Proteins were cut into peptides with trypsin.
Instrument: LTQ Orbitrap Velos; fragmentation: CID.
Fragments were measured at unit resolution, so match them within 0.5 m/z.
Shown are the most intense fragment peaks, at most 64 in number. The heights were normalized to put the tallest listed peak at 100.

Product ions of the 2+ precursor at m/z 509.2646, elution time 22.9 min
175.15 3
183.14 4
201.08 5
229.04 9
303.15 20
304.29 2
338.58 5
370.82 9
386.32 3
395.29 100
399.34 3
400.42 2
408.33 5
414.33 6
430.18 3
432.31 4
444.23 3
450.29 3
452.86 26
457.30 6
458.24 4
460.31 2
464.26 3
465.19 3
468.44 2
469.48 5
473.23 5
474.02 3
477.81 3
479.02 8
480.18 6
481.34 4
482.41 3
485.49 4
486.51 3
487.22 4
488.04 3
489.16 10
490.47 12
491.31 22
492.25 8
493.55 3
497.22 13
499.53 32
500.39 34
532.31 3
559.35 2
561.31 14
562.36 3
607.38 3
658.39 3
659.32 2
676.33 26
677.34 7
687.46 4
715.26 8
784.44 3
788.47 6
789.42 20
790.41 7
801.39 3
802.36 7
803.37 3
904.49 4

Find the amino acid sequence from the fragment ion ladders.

The uncharged mass of the precursor at m/z 509.2646 (2+) is 1016.515 Da.

Reading the y ions from the C-terminus, with water plus a proton (19.018) as the start:
y1 175.15: +156.13 = R
y2 303.15: +128.00 = K/Q
y3 432.31: +129.16 = E
y4 561.31: +129.00 = E
y5 676.33: +115.02 = D
y6 789.42: +113.09 = L/I
y7 904.49: +115.07 = D
Whole peptide (MH+) minus the last y ion: 113.03 = L/I

b series, read from the N-terminus, starting from a proton (1.007):
b2 229.04: +228.03 = possibly D + L/I, or E + V, or M + P, or N + N
b4 457.30: +228.26 = possibly D + L/I, or E + V, or M + P, or N + N
b6 715.26: +257.96 = possibly E + E
Whole peptide (MH+, less water) minus the last b ion: 284.25 = possibly F + H, or H + M(+15.99), or K/Q + R

Matched peptide: LDLDEEKR. Calculated mass: 1016.514 Da. The steps do not tell L from I or K from Q, so the letters chosen there are not shown by the ladders.

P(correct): 99%
Ions assigned: 175.15 y1 | 303.15 y2 | 432.31 y3 | 561.31 y4 | 676.33 y5 | 789.42 y6 | 395.29 y6 2+ | 904.49 y7 | 452.86 y7 2+ | 229.04 b2 | 457.30 b4 | 715.26 b6 | 414.33 y3-H2O | 658.39 y5-H2O | 201.08 a2 | 500.39 precursor-H2O 2+ | 562.36 y4 13C | 677.34 y5 13C | 790.41 y6 13C